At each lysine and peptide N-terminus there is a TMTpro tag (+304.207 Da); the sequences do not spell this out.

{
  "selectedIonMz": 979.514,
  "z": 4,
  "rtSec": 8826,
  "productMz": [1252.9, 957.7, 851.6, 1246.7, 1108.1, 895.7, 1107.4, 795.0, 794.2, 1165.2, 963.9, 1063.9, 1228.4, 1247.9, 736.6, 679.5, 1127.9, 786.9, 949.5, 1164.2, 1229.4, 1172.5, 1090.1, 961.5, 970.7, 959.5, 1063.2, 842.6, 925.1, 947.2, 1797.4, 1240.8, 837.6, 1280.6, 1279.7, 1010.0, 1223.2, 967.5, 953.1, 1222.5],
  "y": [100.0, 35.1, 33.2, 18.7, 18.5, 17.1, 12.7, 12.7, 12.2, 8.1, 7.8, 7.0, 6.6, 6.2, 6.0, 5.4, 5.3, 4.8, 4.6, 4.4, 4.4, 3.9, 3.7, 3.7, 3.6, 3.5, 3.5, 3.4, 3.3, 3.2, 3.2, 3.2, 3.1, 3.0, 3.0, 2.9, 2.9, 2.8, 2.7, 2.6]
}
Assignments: b9++ (851.6); y12++ (895.7); b14++ or y16++ (1107.4); y10++ (794.2); b13++ (1063.9); b7++ (736.6); b6++ (679.5); b8++ (786.9); b11++ (949.5); y22+++ (1090.1); y5 (970.7); y7 (1280.6); y19++ (1279.7); y13++ (953.1); y18++ (1222.5)
Putative IDs:
#1 TELNYKNTEPVLDSDGSYFM[Dioxidation]YSKLR (probable)
Chemical formula: C156[13C]21H275N35[15N]6O55S; Theoretical neutral mass: 3914.0230 Da; Explained intensity: 31%; Bond coverage: 11 of 24; Order taken from the database: T1-L3, N4-K6, P10-V11, S14-D15, G16-Y18, F19-M20, Y21-R25

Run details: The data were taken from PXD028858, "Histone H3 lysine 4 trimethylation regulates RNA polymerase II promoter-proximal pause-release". Taxonomy: Mus musculus. Recorded for this sample: strain: E14 embryonic stem cells, DPY30-mAID; material: cells; extract: immunoprecipitate; mixed conditions: vehicle (DMSO) 0 h and auxin 8 h; anti-RNA polymerase II and IgG control pull-downs. The proteins were cleaved with trypsin. Acquisition: CID on Orbitrap Fusion Lumos. MS2 resolution: low (0.5 m/z tolerance).